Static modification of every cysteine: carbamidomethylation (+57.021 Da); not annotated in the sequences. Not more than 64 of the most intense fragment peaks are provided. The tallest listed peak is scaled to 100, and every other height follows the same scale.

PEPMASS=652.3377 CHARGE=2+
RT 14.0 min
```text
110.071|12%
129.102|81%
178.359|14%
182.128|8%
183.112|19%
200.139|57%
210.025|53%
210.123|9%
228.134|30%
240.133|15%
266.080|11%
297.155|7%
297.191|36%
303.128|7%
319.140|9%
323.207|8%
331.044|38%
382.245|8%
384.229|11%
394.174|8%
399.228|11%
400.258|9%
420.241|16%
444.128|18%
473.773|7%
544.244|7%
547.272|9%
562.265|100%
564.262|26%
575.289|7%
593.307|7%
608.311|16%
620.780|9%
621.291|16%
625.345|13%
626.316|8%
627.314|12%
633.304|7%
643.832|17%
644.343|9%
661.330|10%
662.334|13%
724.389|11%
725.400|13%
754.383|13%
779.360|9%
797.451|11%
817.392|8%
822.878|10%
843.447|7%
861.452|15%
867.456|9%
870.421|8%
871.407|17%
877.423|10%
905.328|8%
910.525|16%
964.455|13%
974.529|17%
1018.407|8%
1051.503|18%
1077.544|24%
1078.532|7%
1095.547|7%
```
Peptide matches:
#1 QVLSNTVPAKSC | 90%
Calculated mass: 1302.6602 Da; Share of listed intensity explained: 30%; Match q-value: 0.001; Measured neutral mass: 1302.661 Da; Peptide ends: one end was not made by the enzyme; Residues whose order the peaks leave open: Q1-V2, L3-T6, P8-A9, S11-C12
Assignments: a2 at 200.139; b2-H2O at 210.123; b2 at 228.134; y2 at 266.080; internal PAK at 297.191; internal SNT at 303.128; b3-H2O at 323.207; y3 at 394.174; y5 at 562.265; b6-NH3 at 626.316; precursor-NH3++ at 643.832; y6 at 661.330; b7-H2O at 724.389

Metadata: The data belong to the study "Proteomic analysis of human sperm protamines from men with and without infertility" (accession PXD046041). Biological source: Homo sapiens. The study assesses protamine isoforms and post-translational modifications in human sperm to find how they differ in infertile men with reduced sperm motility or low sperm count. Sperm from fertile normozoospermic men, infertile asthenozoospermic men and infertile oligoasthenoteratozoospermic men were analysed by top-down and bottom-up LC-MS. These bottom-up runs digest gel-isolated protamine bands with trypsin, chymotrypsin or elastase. Conditions of this sample: material: sperm; extract: acid-extracted protamines, gel bands of protamine 1 and 2. Protease: chymotrypsin. Mass spectrometer used: Orbitrap Fusion Lumos.